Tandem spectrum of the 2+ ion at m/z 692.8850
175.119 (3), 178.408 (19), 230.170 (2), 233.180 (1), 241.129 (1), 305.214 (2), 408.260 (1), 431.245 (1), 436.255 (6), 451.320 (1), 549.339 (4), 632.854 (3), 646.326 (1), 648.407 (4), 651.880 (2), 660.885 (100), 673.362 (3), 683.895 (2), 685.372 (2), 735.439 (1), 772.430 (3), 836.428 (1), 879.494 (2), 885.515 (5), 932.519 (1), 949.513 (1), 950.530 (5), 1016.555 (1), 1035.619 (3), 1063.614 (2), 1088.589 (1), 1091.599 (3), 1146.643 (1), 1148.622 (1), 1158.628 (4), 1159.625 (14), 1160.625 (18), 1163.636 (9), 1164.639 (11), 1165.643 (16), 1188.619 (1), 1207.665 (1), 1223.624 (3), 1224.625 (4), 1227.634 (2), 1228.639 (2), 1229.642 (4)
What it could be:
1) [TMTpro]-MIVSGSAIM[Oxidation]R, probability 0.90
Chemical formula: C52[13C]7H106N14[15N]2O17S2; Monoisotopic mass: 1383.7539 Da; Share of listed intensity explained: 54%; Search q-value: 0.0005; Measured neutral mass: 1383.755 Da; Specificity: one end was not made by the enzyme; Order not fixed by the main ion series: G5-S6
Peaks accounted for:
175.119 3 y1
178.408 19 unassigned
230.170 2 unassigned
233.180 1 unassigned
241.129 1 unassigned
305.214 2 tag ion
408.260 1 a1
431.245 1 unassigned
436.255 6 b1
451.320 1 unassigned
549.339 4 b2
632.854 3 unassigned
646.326 1 unassigned
648.407 4 b3
651.880 2 unassigned
660.885 100 precursor-CH4SO²⁺
673.362 3 y7-CH4SO
683.895 2 unassigned
685.372 2 unassigned
735.439 1 b4
772.430 3 y8-CH4SO
836.428 1 y8
879.494 2 b6
885.515 5 y9-CH4SO
932.519 1 b7-H2O
949.513 1 y9
950.530 5 b7
1016.555 1 unassigned
1035.619 3 a8
1063.614 2 b8
1088.589 1 unassigned
1091.599 3 unassigned
1146.643 1 b9-CH4SO
1148.622 1 unassigned
1158.628 4 unassigned
1159.625 14 unassigned
1160.625 18 unassigned
1163.636 9 unassigned
1164.639 11 unassigned
1165.643 16 unassigned
1188.619 1 unassigned
1207.665 1 unassigned
1223.624 3 unassigned
1224.625 4 unassigned
1227.634 2 unassigned
1228.639 2 unassigned
1229.642 4 unassigned

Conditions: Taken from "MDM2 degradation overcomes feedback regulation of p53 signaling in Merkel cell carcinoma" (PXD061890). The sample comes from Homo sapiens. Proteolysis was carried out with trypsin. Instrument and fragmentation method: Orbitrap Fusion Lumos, HCD.